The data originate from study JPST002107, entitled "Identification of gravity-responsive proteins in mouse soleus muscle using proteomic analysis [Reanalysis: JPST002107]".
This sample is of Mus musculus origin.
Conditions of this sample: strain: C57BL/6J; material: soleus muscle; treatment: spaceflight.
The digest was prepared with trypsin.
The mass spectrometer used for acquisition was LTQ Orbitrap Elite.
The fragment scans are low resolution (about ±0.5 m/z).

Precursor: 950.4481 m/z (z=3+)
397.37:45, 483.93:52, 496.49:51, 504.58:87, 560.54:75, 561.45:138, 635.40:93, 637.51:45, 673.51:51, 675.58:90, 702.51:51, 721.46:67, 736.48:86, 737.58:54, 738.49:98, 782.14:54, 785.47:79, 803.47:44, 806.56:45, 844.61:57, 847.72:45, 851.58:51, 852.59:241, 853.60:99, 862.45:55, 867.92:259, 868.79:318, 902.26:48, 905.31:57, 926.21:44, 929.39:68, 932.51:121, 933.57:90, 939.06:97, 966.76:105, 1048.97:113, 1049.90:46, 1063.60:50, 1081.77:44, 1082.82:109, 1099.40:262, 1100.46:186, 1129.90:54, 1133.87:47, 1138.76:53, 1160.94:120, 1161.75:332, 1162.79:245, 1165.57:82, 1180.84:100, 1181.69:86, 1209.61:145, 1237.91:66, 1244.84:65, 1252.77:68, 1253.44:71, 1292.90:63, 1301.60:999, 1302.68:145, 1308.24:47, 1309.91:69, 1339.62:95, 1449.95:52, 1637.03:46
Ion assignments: 504.58 = y4, 852.59 = y7 +PGH(cam), 966.76 = y8 +N, 1081.77 = y9 +D, 1180.84 = y10 +V, 1237.91 = y11 +G, 1048.97 = y18^2, 1099.40 = y19^2 +T, 1301.60 = y23^2, 738.49 = y6-NH3, 1449.95 = y13-NH3, 635.40 = b6-H2O, 736.48 = b7-H2O, 853.60 = y7 iso1, 1181.69 = y10 iso1
Matches:
  M(ox)TPSGYTLDQC(cam)IQTGVDNPGH(cam)PFIK, 25%
  M(ox)TPSGYTLDQC(cam)IQTGVDNPGHPFIK(cam), 5%
  something else, 70%
Same sequence; the site is what is uncertain.
Observed mass: 2848.322 Da